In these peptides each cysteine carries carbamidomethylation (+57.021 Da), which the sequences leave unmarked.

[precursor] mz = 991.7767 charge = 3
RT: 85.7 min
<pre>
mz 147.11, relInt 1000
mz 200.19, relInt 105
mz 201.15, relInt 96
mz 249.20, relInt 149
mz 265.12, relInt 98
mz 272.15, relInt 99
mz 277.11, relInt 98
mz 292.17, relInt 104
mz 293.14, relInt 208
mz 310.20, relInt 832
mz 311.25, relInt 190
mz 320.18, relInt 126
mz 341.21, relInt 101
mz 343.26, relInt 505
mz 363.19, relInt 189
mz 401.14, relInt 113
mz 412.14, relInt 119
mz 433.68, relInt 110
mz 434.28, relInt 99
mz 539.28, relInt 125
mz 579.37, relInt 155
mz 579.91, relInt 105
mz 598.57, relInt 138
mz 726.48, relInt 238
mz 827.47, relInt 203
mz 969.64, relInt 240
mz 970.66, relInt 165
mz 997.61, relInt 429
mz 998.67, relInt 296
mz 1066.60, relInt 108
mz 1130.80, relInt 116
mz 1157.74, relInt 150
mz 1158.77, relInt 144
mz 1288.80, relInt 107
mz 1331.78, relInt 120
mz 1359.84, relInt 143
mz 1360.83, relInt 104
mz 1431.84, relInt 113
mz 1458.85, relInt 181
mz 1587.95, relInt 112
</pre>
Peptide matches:
* RADPSAQTGICMAVEGDNCVFDGVIYQ, 99%
Intensity explained: 65% | Cleavages seen: 12 of 26 | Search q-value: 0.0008 | Neutral mass: 2972.308 Da | Specificity: one end was not made by the enzyme | Order taken from the database: R1-D3, P4-Q7, G9-I10, G16-D22, G23-I25
Matched peaks:
y1 147.11
a2 200.19
y2-H2O 292.17
y2-NH3 293.14
y2 310.20
b3 343.26
y5 579.37
b7 726.48
b8 827.47
a10 969.64
b10 997.61
b10 iso1 998.67
b11 1157.74
b12 1288.80
b13 1359.84
b13 iso1 1360.83
b14 1458.85
b15 1587.95

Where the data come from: The protein sample was treated with trypsin for digestion. How were the ions fragmented? By HCD. Fragment m/z values are accurate only to about 0.5.